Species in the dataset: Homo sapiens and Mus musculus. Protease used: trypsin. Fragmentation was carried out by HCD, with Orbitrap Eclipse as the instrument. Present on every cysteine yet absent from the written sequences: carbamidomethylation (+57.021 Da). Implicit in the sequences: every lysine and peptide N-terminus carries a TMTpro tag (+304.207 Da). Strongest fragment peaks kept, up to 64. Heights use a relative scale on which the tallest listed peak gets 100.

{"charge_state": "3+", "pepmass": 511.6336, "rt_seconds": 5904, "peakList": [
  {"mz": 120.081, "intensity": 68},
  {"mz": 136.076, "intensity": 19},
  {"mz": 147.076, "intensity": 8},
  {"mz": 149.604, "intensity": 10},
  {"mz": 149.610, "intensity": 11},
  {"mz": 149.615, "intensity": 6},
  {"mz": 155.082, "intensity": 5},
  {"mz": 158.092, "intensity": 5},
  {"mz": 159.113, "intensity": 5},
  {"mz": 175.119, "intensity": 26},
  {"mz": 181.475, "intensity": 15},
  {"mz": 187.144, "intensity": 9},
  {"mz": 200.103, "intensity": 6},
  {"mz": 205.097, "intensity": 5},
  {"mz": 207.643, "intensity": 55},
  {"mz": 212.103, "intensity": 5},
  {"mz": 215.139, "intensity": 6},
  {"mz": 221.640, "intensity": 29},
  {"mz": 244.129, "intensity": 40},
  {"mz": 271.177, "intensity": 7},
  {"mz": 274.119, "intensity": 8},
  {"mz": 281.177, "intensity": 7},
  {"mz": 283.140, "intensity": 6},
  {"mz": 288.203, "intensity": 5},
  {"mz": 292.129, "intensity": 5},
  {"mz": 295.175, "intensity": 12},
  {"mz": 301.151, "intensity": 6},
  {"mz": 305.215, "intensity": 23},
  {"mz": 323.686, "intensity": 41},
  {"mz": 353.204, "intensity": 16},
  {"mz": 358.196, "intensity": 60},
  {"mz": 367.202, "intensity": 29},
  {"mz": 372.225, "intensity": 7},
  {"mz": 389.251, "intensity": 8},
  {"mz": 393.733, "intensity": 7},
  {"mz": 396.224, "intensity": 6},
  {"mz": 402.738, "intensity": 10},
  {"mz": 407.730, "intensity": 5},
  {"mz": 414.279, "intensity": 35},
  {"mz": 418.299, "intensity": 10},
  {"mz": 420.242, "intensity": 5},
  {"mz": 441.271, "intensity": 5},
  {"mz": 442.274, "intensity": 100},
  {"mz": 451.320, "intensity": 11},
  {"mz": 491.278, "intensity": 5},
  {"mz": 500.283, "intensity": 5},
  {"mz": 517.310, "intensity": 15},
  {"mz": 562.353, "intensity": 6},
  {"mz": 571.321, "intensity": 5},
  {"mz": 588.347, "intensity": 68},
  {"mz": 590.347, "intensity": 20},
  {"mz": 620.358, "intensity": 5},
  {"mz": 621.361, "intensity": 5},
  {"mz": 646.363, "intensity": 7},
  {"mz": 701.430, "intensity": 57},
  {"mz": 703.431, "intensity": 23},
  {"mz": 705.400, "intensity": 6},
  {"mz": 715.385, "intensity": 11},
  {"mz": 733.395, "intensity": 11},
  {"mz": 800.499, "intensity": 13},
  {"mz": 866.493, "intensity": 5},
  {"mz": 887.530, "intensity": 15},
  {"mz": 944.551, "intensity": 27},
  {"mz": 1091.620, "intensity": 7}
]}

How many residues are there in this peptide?
11 residues long.

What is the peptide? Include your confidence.
HFGSVIAQTIR (confidence 99%)

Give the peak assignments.
imm. F 120.081 | y1-NH3+ 158.092 | y1+ 175.119 | internal TI-CO 187.144 | internal AQ 200.103 | internal FG 205.097 | internal TI 215.139 | b1++ 221.640 | internal GSV 244.129 | y2-NH3+ 271.177 | internal FGS-H2O 274.119 | internal AQT-H2O 283.140 | y2+ 288.203 | internal FGS 292.129 | b2++ 295.175 | internal AQT 301.151 | tag ion 305.215 | b3++ 323.686 | b4-H2O++ 358.196 | b4++ 367.202 | y3-NH3+ 372.225 | y3+ 389.251 | b5-H2O++ 407.730 | a1+ 414.279 | b1+ 442.274 | y4-NH3+ 500.283 | y4+ 517.310 | y5+ 588.347 | b3+ 646.363 | y6+ 701.430 | a4+ 705.400 | b4-H2O+ 715.385 | b4+ 733.395 | y7+ 800.499 | y8+ 887.530 | y9+ 944.551 | y10+ 1091.620